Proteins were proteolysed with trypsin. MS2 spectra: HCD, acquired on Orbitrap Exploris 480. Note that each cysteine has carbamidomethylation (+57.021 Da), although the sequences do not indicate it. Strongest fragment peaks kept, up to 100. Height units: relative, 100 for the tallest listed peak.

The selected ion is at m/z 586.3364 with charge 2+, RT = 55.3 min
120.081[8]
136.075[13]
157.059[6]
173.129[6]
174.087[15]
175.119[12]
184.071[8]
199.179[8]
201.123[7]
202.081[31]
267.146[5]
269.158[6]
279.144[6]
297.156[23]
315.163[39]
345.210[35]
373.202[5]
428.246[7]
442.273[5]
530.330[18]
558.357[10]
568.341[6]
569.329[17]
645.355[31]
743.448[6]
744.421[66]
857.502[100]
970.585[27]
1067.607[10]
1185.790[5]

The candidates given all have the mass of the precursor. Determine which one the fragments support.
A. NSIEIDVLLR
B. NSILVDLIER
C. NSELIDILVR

Candidate B. Tally of matched b and y ions: 5 for A, 9 for B and 3 for C.

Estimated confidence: 99%
Marked peaks: 175.119 = y1 | 530.330 = y4 | 645.355 = y5 | 744.421 = y6 | 857.502 = y7 | 970.585 = y8 | 202.081 = b2 | 315.163 = b3 | 428.246 = b4 | 184.071 = b2-H2O | 297.156 = b3-H2O | 174.087 = a2 | 173.129 = int SI-CO | 201.123 = int SI